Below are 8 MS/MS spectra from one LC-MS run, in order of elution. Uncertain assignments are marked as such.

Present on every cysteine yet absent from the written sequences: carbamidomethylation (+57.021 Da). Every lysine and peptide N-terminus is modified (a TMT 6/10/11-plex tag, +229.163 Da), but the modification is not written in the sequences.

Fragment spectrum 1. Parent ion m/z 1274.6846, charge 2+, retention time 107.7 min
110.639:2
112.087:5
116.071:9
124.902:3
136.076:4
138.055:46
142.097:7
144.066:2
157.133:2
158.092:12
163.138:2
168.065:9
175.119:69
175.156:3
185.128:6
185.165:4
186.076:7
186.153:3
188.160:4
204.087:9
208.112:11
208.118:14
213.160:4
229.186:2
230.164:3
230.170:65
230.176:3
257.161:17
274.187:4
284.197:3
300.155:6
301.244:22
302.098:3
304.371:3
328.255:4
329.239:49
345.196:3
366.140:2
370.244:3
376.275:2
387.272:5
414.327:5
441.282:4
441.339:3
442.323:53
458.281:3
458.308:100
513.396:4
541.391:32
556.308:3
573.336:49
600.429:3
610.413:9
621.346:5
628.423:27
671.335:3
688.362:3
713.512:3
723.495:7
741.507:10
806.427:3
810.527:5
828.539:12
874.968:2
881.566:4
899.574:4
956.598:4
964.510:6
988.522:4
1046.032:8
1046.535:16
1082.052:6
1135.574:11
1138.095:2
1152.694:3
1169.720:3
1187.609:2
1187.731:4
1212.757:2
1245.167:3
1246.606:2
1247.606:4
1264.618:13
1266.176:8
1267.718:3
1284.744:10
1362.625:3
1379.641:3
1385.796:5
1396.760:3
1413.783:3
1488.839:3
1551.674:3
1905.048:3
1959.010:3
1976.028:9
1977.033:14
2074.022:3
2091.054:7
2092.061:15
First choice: VLVSLSAGGRDEGNYLDDALVR
Confidence: 0.99
Other possibilities: none in contention
Molecular formula: C107[13C]4H183N30[15N]O37; Explained intensity: 80%; Taxon: Homo sapiens
Explained peaks:
ion	m/z
imm. R-NH3	112.087
imm. Y	136.076
internal AL-CO	157.133
y1-NH3	158.092
y1	175.119
internal AL	185.128
internal LV-CO	185.165
internal LV	213.160
intact tag	230.170
y2-NH3	257.161
y2	274.187
internal ALV	284.197
internal DAL	300.155
a1	301.244
internal DEG	302.098
b1	329.239
y3-NH3	370.244
y3	387.272
a2	414.327
y4-NH3	441.282
b2	442.323
y4	458.308
a3	513.396
b3	541.391
y5-NH3	556.308
y5	573.336
a4	600.429
b4-H2O	610.413
b4	628.423
y6-NH3	671.335
y6	688.362
a5	713.512
b5-H2O	723.495
b5	741.507
b6-H2O	810.527
b6	828.539
b7-H2O	881.566
b7	899.574
b8	956.598
y8	964.510
b17^2+	988.522
b18^2+	1046.032
b18^2+ 13C	1046.535
y10	1135.574
b20^2+	1138.095
b10-NH3	1152.694
b10	1169.720
y11-H2O	1246.606
y11	1264.618
precursor-NH3^2+	1266.176
b11-NH3	1267.718
b11	1284.744
y12-NH3	1362.625
y12	1379.641
a12	1385.796
b12-NH3	1396.760
b12	1413.783
b17-NH3	1959.010
b17	1976.028
b17 13C	1977.033
b18-NH3	2074.022
b18	2091.054
b18 13C	2092.061

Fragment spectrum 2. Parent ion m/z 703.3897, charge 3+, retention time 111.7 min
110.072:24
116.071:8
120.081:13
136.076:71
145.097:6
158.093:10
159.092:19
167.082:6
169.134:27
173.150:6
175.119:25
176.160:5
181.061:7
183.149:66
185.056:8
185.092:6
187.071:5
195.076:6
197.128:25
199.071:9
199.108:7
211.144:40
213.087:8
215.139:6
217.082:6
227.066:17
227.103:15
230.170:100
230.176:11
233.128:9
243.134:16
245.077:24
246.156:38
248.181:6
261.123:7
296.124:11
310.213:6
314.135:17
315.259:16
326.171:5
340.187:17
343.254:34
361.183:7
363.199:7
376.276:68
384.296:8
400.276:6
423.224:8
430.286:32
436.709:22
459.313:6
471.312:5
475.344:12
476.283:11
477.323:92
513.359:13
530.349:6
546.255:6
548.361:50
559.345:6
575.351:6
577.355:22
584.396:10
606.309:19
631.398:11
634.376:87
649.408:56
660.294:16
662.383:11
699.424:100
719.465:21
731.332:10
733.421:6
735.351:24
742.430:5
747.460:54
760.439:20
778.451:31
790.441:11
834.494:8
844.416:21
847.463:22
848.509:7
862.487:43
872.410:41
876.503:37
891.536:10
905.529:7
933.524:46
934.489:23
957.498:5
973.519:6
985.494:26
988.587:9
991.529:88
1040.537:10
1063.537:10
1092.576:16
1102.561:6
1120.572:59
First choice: LSFGLEDEPLETATK
Confidence: 0.99
Other possibilities: none in contention
Molecular formula: C89[13C]8H156N18[15N]2O31; Explained intensity: 45%; Taxon: Homo sapiens
Explained peaks:
ion	m/z
imm. F	120.081
intact tag	230.170
a1	315.259
internal EPL	340.187
b1	343.254
y1	376.276
b2	430.286
y2-H2O	459.313
y2	477.323
y3-H2O	530.349
y3	548.361
b3-H2O	559.345
b3	577.355
y4-H2O	631.398
b4	634.376
y4	649.408
a5	719.465
b5	747.460
y5-H2O	760.439
y5	778.451
a6	848.509
b6	876.503
y6	891.536
b7-H2O	973.519
y7	988.587
b7	991.529
a8	1092.576
b8-H2O	1102.561
b8	1120.572

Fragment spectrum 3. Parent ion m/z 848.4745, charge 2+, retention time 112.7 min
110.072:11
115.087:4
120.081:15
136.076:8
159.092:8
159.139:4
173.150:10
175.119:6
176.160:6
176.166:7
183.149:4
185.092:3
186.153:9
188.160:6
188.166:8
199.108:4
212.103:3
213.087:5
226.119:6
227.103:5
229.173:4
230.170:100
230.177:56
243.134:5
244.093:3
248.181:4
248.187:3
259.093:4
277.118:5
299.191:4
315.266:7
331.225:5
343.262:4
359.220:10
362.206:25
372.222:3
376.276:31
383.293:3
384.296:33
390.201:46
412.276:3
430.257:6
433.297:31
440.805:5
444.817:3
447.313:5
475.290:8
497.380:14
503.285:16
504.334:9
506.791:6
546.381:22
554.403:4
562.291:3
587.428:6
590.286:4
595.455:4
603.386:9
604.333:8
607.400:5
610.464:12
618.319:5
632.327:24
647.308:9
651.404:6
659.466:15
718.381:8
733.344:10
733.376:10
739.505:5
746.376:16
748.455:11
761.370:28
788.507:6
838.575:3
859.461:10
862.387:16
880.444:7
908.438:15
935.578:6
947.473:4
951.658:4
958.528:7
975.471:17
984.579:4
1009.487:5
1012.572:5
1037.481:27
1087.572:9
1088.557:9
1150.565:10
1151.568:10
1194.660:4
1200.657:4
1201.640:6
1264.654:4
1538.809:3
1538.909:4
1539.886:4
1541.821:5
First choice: CLEEFELLGK
Confidence: 0.99
Other possibilities: none in contention
Molecular formula: C71[13C]8H128N14[15N]2O22S; Explained intensity: 45%
Explained peaks:
ion	m/z
imm. F	120.081
intact tag	230.170
a1	362.206
y1	376.276
b1	390.201
y2	433.297
a2	475.290
b2	503.285
y3	546.381
a3	604.333
b3	632.327
y4	659.466
a4	733.376
b4	761.370
y5	788.507
a5	880.444
b5	908.438
y6	935.578
a6	1009.487
b6	1037.481
b7	1150.565
b7 13C	1151.568

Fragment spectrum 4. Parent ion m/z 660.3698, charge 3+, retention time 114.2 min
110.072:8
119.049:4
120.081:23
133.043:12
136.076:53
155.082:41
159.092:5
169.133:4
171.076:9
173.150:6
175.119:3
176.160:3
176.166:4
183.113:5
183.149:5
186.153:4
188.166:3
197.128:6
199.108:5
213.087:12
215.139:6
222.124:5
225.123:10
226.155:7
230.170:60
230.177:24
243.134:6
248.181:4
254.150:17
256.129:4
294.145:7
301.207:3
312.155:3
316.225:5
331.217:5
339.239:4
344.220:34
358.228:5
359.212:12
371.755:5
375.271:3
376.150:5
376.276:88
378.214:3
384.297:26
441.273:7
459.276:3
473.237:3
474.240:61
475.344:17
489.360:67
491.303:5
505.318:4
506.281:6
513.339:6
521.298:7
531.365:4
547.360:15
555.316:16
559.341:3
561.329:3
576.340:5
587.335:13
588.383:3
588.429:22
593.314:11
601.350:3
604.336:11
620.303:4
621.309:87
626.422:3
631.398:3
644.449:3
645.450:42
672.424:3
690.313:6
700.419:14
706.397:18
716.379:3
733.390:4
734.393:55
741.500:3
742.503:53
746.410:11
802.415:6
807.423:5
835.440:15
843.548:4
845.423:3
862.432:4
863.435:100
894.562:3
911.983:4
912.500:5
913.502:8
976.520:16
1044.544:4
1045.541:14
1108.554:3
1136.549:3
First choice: EDFIELCTPGVIK
Confidence: 0.99
Other possibilities: none in contention
Molecular formula: C84[13C]8H149N17[15N]2O26S; Explained intensity: 63%; Taxon: Homo sapiens
Explained peaks:
ion	m/z
imm. F	120.081
imm. C(cam)	133.043
internal PG	155.082
internal TP	199.108
internal IE-CO	215.139
internal IE-H2O	225.123
intact tag	230.170
internal IE	243.134
internal PGV	254.150
internal TPG	256.129
a1	331.217
b1	359.212
y5^2+	371.755
y1	376.276
b2	474.240
y2	489.360
y3	588.429
a3	593.314
b3	621.309
y4	645.450
a4	706.397
b4-H2O	716.379
b4	734.393
y5	742.503
a5	835.440
y6	843.548
b5-H2O	845.423
b5	863.435
b6	976.520
a7	1108.554
b7	1136.549

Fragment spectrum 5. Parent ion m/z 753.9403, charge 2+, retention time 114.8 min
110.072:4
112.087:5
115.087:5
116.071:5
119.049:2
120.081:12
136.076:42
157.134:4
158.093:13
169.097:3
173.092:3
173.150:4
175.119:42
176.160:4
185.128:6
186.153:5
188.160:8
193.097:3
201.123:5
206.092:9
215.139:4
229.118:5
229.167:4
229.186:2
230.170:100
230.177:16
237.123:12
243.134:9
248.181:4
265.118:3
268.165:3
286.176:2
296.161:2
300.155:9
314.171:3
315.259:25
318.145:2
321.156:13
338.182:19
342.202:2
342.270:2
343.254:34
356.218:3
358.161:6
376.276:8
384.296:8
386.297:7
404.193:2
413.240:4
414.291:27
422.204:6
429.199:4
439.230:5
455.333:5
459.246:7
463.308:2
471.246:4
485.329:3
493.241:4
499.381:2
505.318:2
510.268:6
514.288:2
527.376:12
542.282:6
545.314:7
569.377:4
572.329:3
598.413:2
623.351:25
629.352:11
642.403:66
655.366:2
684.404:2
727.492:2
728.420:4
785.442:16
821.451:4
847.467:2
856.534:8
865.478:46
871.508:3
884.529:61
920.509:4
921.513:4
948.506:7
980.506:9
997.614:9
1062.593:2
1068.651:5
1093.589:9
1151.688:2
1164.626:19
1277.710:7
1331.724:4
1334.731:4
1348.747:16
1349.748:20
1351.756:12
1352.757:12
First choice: LALDIEIATYR
Confidence: 0.50
Other possibilities: LALDLEIATYR - 0.50
Explained peaks under the best match:
ion	m/z
imm. R-NH3	112.087
imm. Y	136.076
internal AL-CO	157.134
y1-NH3	158.093
internal AT	173.092
y1	175.119
internal AL	185.128
internal LD-CO	201.123
internal IE-CO	215.139
internal LD	229.118
intact tag	230.170
internal TY-CO	237.123
internal IE	243.134
internal TY	265.118
internal IAT-H2O	268.165
internal IAT	286.176
internal EIA-H2O	296.161
internal ALD	300.155
internal EIA	314.171
a1	315.259
y2-NH3	321.156
y2	338.182
internal LDI	342.202
b1	343.254
internal IEI	356.218
internal DIE	358.161
a2	386.297
internal ALDI	413.240
b2	414.291
y3-NH3	422.204
y3	439.230
internal LDIE	471.246
y4-NH3	493.241
a3	499.381
y4	510.268
b3	527.376
y5	623.351
b4	642.403
y7-H2O	847.467
a6	856.534
y7	865.478
b6	884.529
y8	980.506
b7	997.614
b8	1068.651
y9	1093.589
b9-H2O	1151.688
y10	1164.626

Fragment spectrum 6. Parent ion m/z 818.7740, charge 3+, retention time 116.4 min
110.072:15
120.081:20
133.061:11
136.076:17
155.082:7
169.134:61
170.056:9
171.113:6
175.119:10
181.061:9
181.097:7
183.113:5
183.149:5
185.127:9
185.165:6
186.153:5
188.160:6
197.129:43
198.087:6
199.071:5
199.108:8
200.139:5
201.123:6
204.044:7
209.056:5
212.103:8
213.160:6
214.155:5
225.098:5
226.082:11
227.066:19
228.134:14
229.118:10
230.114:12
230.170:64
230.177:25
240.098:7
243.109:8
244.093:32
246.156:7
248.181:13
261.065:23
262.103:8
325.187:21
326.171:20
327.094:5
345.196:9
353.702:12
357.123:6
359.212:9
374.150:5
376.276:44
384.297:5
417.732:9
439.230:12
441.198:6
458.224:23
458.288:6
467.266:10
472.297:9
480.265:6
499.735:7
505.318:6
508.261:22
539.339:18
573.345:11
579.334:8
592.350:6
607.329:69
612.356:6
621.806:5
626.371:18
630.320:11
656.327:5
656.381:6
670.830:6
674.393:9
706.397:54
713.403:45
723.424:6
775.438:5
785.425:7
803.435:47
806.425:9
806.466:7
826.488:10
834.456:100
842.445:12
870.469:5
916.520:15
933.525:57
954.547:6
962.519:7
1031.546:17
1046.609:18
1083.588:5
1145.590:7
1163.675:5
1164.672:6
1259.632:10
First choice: DYVVQVIVSQPVQNPTPVEN
Confidence: 0.99
Other possibilities: none in contention
Molecular formula: C107[13C]4H177N26[15N]O35; Explained intensity: 39%; Taxon: Homo sapiens
Explained peaks:
ion	m/z
y1	133.061
imm. Y	136.076
intact tag	230.170
y2-H2O	244.093
y2	262.103
internal QPV	325.187
internal PVE	326.171
b1	345.196
internal PVQN	439.230
y4-NH3	441.198
y4	458.224
a2	480.265
b2	508.261
a3	579.334
b3	607.329
y6	656.327
b4	706.397
a5	806.466
b5	834.456
b6	933.525
b7	1046.609

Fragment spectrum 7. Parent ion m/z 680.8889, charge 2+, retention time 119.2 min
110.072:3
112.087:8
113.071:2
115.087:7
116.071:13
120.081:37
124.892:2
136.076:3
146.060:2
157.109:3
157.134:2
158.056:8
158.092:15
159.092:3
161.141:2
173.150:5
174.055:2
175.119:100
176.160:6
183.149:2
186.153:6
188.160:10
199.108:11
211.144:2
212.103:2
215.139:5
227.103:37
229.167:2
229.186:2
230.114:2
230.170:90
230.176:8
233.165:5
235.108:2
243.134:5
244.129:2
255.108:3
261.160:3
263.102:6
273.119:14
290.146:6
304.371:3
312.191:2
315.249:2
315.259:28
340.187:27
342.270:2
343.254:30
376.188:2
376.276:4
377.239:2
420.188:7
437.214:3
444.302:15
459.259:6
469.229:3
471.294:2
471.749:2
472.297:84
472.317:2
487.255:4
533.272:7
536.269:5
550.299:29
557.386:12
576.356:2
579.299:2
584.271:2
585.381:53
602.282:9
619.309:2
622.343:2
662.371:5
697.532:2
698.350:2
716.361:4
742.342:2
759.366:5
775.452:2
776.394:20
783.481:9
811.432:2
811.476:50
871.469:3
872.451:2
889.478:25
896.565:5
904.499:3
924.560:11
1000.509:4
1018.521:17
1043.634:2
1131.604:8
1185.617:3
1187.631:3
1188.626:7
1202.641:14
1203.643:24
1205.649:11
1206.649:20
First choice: IELPELFDR
Confidence: 0.99
Other possibilities: none in contention
Molecular formula: C60[13C]4H102N13[15N]O18; Explained intensity: 77%; Taxon: Homo sapiens
Explained peaks:
ion	m/z
imm. R-NH3	112.087
imm. F	120.081
y1-H2O	157.109
y1-NH3	158.092
y1	175.119
internal LP-CO	183.149
internal PE-CO	199.108
internal LP	211.144
internal EL-CO	215.139
internal PE	227.103
intact tag	230.170
internal LF-CO	233.165
internal FD-CO	235.108
internal EL	243.134
internal LF	261.160
internal FD	263.102
y2-NH3	273.119
y2	290.146
a1	315.259
internal ELP	340.187
b1	343.254
internal LFD	376.188
y3-NH3	420.188
y3	437.214
a2	444.302
internal ELPE	469.229
b2	472.297
internal PELF	487.255
y4-NH3	533.272
y4	550.299
a3	557.386
b3	585.381
internal PELFD	602.282
y6-NH3	759.366
y6	776.394
a5	783.481
b5	811.476
y7-H2O	871.469
y7-NH3	872.451
y7	889.478
a6	896.565
b6	924.560
y8-H2O	1000.509
y8	1018.521

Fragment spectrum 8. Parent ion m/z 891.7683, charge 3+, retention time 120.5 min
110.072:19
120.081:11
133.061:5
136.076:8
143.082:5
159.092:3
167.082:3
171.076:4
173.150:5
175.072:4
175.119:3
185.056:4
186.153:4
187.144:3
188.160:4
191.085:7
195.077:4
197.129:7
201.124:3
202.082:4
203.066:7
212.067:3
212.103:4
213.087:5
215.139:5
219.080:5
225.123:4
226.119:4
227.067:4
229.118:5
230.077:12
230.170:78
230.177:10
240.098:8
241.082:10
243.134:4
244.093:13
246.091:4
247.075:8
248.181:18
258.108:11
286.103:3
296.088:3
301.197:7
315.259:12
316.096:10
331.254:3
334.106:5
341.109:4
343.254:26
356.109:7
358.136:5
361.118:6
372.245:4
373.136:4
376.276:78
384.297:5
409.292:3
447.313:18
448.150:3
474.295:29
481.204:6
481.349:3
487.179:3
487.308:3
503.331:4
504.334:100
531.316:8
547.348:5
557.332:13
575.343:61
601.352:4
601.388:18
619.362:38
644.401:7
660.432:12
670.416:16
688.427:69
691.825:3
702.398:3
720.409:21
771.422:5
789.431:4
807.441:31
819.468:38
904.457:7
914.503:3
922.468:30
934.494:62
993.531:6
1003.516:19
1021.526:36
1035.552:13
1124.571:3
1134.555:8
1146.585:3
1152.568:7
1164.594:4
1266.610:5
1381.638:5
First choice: LMTIMDSMNDQELDSTDGAK
Confidence: 0.99
Other possibilities: none in contention
Molecular formula: C104[13C]8H187N25[15N]2O41S3; Explained intensity: 81%; Taxon: Homo sapiens
Explained peaks:
ion	m/z
internal DS-CO	175.072
internal DS-H2O	185.056
internal TI-CO	187.144
internal SM-CO	191.085
internal TI-H2O	197.129
internal LD-CO	201.124
internal ND-CO	202.082
internal DS	203.066
internal TI	215.139
internal SM	219.080
internal EL-H2O	225.123
internal LD	229.118
internal ND	230.077
intact tag	230.170
internal QE-H2O	240.098
internal EL	243.134
internal DQ	244.093
internal MN	246.091
internal MD	247.075
internal QE	258.108
a1	315.259
internal MDS-H2O	316.096
internal MDS	334.106
b1	343.254
internal NDQ	358.136
internal MND	361.118
internal DQE	373.136
y1	376.276
y2	447.313
internal DSMN	448.150
b2	474.295
internal NDQE	487.179
y3-NH3	487.308
y3	504.334
a3	547.348
b3-H2O	557.332
b3	575.343
y4-H2O	601.352
y4	619.362
a4	660.432
b4-H2O	670.416
b4	688.427
y5-H2O	702.398
y5	720.409
y6-H2O	789.431
y6	807.441
b5	819.468
y7-H2O	904.457
y7	922.468
b6	934.494
a7	993.531
b7-H2O	1003.516
b7	1021.526
y8	1035.552
a8	1124.571
b8-H2O	1134.555
y9-H2O	1146.585
b8	1152.568
y9	1164.594
b9	1266.610
b10	1381.638

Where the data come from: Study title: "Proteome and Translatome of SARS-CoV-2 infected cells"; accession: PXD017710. Sample: Homo sapiens. Sample conditions: run type: fraction series; material: cells; fraction: 4. Digest: trypsin. Measured on Q Exactive HF (HCD).